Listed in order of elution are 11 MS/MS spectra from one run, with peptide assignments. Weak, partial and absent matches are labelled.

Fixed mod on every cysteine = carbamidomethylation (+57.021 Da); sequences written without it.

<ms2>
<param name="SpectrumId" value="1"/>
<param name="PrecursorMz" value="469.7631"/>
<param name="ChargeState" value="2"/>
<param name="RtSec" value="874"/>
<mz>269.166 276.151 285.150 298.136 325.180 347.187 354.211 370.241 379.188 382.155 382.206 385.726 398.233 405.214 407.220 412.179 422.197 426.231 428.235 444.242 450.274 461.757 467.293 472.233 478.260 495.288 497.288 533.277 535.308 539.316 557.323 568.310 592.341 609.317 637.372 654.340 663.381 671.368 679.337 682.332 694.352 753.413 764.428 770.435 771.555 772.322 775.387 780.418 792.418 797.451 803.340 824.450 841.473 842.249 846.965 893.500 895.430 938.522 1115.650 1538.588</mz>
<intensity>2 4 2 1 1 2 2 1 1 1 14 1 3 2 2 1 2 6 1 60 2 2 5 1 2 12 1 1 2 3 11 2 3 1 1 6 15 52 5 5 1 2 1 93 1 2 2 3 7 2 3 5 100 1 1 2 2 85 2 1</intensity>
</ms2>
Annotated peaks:
y8	841.47
y7	770.44
precursor	938.52
y4	444.24
y6	671.37
b7	663.38
b4	382.21
b5	495.29
y5	557.32
b8	792.42
y4-H2O	426.23
y6-NH3	654.34
y8-NH3	824.45
a5	467.29
y2	276.15
b6	592.34
y5-H2O	539.32
a4	354.21
b8-NH3	775.39
y7-NH3	753.41
b5-NH3	478.26
y3	347.19
internal-PAE	298.14
a8	764.43
y7²⁺	385.73
Putative peptide: PAVNIPAEK [99%]
Modifications: none | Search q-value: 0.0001 | Source protein: Malate dehydrogenase (PDIGIT_LOCUS6296, A0A9W4XIV3)

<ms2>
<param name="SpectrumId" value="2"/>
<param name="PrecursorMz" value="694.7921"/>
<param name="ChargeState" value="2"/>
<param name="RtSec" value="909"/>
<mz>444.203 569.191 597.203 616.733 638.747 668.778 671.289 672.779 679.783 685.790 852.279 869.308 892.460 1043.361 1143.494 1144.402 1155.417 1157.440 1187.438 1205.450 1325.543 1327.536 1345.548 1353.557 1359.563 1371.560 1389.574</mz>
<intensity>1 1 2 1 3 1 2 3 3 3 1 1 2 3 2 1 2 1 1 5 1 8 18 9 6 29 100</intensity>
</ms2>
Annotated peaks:
precursor-H2O²⁺	685.79
y9-NH3	1043.36
b11	1155.42
y8	892.46
y11-NH3	1187.44
Putative peptide: IASGDVSTEEISK + an iron(III) ion in place of three protons (+52.911 Da) (site open) [40%]; something else [60%]

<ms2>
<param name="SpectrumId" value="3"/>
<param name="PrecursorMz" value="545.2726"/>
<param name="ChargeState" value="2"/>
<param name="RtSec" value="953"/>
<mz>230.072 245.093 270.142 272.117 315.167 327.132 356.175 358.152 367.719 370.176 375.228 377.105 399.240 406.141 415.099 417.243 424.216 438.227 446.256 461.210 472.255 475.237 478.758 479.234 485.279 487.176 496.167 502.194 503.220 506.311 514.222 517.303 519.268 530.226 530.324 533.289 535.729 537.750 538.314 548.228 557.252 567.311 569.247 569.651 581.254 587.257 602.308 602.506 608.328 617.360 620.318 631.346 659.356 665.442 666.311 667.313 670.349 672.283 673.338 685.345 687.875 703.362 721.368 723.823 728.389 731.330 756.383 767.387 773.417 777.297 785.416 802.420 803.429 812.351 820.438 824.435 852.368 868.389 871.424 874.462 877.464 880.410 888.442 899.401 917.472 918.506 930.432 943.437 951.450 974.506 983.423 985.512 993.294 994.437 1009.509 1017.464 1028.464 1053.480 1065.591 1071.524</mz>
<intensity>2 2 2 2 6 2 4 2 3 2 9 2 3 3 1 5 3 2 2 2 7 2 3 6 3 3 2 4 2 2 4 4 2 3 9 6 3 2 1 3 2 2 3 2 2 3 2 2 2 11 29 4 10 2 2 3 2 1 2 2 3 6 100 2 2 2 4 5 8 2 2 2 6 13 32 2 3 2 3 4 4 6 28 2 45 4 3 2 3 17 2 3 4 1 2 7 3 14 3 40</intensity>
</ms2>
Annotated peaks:
y7	721.37
y9	917.47
y8	820.44
y6	620.32
y10	974.51
y5	533.29
y3-H2O	315.17
y7-H2O	703.36
y10-H2O²⁺	478.76
y4	446.26
b6	557.25
b10	943.44
b9-H2O	868.39
y6-H2O	602.31
y8-H2O	802.42
Putative peptide: DGPVTSSLEGK [99%]
Modifications: none | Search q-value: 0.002 | Source protein: Mitochondrial outer membrane protein porin (PDIGIT_LOCUS11759, A0A9W4XNQ1) | Specificity: one end was not made by the enzyme

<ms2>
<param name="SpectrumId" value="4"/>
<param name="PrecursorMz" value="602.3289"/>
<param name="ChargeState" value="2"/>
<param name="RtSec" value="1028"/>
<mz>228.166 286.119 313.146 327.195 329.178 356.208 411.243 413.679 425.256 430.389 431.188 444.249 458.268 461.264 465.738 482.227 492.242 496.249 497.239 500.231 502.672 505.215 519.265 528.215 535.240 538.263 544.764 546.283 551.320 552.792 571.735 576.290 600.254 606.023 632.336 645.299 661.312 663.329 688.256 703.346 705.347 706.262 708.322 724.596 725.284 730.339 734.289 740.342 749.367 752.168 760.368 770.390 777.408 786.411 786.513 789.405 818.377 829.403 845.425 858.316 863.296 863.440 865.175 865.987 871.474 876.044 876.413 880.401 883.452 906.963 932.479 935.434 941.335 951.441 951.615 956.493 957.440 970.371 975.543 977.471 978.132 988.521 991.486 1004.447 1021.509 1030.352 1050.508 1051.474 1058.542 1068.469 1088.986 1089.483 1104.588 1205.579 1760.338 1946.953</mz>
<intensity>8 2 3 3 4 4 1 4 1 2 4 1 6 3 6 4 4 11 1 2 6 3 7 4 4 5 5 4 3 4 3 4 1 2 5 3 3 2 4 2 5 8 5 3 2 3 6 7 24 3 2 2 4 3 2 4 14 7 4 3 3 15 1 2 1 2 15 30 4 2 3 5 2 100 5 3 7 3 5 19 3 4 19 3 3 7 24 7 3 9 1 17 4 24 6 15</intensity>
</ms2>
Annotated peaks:
y9	991.49
y8	863.44
y9²⁺	496.25
y10²⁺	552.79
y10	1104.59
y8-H2O	845.43
y5	576.29
y4	461.26
y6-H2O	645.30
y6	663.33
y4-NH3	444.25
Putative peptide: VLQSLSDQVSK [80%]; something else [20%]

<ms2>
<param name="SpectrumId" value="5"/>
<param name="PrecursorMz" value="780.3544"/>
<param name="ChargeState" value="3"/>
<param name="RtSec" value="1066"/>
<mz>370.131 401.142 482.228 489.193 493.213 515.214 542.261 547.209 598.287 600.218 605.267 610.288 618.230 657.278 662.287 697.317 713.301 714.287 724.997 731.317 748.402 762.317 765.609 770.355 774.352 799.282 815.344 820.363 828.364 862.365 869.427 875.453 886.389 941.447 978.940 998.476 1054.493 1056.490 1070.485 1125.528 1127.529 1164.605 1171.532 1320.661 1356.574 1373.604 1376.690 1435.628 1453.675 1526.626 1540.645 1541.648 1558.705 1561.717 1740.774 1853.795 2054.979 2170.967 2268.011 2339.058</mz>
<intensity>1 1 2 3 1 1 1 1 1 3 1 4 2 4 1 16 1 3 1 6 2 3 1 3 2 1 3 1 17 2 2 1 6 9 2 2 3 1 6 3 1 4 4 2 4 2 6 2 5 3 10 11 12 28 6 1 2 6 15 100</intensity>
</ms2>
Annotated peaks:
precursor	2339.06
y21	2268.01
b9	886.39
y16	1740.77
y20	2170.97
y13	1453.68
y5	657.28
b12	1125.53
y6	770.36
b11	1054.49
b8	815.34
b20	2054.98
y7	869.43
precursor-H2O³⁺	774.35
y8	998.48
y15²⁺	820.36
y4	542.26
y9	1127.53
Putative peptide: APSQSQTDAPAASEEVLDKEEH [99%]
Modifications: none | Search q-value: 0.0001 | Source protein: Altered inheritance of mitochondria protein 21 (PDIGIT_LOCUS13739, A0A9W4USB4) | Specificity: one end was not made by the enzyme

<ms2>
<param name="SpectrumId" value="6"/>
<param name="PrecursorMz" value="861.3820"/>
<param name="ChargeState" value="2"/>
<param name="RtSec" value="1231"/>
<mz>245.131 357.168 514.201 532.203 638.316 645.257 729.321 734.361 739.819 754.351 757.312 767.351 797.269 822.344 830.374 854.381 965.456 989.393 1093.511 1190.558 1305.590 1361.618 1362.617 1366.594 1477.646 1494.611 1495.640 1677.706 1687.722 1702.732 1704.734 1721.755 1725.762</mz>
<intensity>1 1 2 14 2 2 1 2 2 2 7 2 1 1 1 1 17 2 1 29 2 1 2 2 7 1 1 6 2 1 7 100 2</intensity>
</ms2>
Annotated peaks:
precursor	1721.76
y10	1190.56
y8	965.46
b5	532.20
y13	1477.65
b7	757.31
y6	767.35
y11	1305.59
y5	638.32
b5-H2O	514.20
y12	1362.62
b2	245.13
y9	1093.51
b8	854.38
a7	729.32
Putative peptide: MIDGDPQPTENETFK [99%]
Modifications: none | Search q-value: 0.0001 | Source protein: Uncharacterized protein (PDIGIT_LOCUS6640, A0A9W4UC34) | Specificity: one end was not made by the enzyme

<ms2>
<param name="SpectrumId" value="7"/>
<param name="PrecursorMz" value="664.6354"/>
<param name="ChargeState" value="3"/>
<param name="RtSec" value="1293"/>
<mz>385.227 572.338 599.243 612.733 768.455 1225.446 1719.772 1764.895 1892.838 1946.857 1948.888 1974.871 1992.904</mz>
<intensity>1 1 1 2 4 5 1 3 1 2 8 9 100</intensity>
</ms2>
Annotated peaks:
y7	768.46
b10²⁺	612.73
y16	1892.84
y5	572.34
Putative peptide: VENVEEVKEDPVTPNLK with an iron(III) ion in place of three protons (+52.911 Da) (unlocalised) [40%]; something else [60%]

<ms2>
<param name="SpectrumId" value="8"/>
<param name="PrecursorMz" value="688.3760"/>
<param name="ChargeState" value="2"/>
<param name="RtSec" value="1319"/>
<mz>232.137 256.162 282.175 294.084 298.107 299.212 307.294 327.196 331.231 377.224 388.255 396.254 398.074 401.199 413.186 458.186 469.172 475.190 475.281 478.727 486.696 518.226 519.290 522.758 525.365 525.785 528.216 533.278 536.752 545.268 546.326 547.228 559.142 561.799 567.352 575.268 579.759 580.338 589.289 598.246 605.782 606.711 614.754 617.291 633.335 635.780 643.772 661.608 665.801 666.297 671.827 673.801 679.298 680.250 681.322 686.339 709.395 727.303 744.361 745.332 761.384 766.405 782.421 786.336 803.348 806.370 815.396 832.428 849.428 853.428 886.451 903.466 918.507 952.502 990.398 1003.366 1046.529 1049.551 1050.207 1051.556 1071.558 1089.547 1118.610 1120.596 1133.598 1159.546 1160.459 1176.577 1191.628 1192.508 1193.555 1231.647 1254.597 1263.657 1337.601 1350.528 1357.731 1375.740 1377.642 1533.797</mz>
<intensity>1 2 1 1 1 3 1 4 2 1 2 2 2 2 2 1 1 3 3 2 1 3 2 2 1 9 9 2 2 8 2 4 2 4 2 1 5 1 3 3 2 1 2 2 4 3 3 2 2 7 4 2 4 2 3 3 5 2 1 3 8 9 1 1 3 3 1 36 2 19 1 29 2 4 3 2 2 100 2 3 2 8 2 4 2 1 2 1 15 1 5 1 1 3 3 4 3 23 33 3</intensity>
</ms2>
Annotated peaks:
y10	1049.55
precursor	1375.74
y8	853.43
y12	1191.63
y7	766.41
y6	709.40
y11	1120.60
b4	327.20
y9	952.50
y4	475.28
y5	546.33
y3	388.26
b3	256.16
Putative peptide: LAAAPVSGYASIQK [99%]
Modifications: none | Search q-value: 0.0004 | Source protein: Peptidase S9 prolyl oligopeptidase catalytic domain-containing protein (PDIGIT_LOCUS3999, A0A9W4XMY8) | Specificity: one end was not made by the enzyme

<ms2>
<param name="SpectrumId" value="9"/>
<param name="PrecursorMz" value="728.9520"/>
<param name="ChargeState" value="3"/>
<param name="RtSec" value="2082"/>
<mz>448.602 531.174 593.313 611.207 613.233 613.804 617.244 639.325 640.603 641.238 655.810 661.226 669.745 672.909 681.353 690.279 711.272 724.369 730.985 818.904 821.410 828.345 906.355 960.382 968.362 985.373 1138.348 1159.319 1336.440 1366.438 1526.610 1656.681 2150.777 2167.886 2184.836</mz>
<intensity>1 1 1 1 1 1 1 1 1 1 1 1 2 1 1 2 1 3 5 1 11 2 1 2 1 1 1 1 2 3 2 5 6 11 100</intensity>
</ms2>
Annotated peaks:
precursor	2184.84
y7	821.41
y6	724.37
y11²⁺	690.28
y12	1526.61
b6-H2O	641.24
b4	531.17
Putative peptide: DNWDGAFFETQPNYNVSK with an iron(III) ion in place of three protons (+52.911 Da); the site is not settled [40%]; something else [60%]

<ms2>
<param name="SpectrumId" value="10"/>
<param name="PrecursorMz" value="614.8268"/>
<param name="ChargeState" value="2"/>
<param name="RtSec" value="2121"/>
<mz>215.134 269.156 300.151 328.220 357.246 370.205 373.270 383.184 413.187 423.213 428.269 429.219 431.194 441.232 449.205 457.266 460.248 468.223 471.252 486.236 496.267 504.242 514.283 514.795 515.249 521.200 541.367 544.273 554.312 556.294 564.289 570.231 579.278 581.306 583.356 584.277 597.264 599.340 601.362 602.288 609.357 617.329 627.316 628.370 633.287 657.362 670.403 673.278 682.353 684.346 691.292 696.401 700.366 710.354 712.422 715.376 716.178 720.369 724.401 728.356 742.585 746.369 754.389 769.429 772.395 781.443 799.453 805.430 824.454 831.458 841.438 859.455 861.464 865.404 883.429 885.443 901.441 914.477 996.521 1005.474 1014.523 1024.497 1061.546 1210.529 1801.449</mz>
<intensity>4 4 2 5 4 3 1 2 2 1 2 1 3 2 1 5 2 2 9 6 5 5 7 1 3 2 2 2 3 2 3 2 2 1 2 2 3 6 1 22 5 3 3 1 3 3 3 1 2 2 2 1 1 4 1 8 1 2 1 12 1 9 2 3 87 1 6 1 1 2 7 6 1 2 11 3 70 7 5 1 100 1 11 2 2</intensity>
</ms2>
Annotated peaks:
y9	1014.52
y7	772.40
y8	901.44
y8-H2O	883.43
y9-H2O	996.52
b4	457.27
b3	328.22
y4-NH3	431.19
y7-H2O	754.39
b7	781.44
Putative peptide: TLLENLPDASR [55%]; something else [45%]

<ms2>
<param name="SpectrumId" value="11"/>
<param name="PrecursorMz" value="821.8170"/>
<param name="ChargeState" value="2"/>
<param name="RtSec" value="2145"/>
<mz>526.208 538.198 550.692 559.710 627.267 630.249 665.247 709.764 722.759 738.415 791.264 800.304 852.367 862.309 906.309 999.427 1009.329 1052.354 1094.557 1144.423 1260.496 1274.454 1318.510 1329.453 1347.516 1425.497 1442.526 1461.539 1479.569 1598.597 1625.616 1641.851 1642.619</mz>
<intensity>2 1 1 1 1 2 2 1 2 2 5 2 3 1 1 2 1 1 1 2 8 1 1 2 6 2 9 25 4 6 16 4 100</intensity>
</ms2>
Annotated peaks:
precursor	1642.62
b13	1461.54
y12	1442.53
b6	791.26
y8	852.37
y9	999.43
y12-NH3	1425.50
y5	526.21
y6	627.27
Putative peptide: TVNFEFPQTAASDY with an iron(III) ion in place of three protons (+52.911 Da) (unlocalised) [40%]; something else [60%]

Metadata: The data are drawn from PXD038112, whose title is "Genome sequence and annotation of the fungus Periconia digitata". Origin (species): Periconia digitata. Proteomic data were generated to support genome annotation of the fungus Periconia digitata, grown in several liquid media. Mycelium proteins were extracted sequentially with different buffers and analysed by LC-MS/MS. Proteins were subjected to digestion with trypsin. Recorded on timsTOF Pro.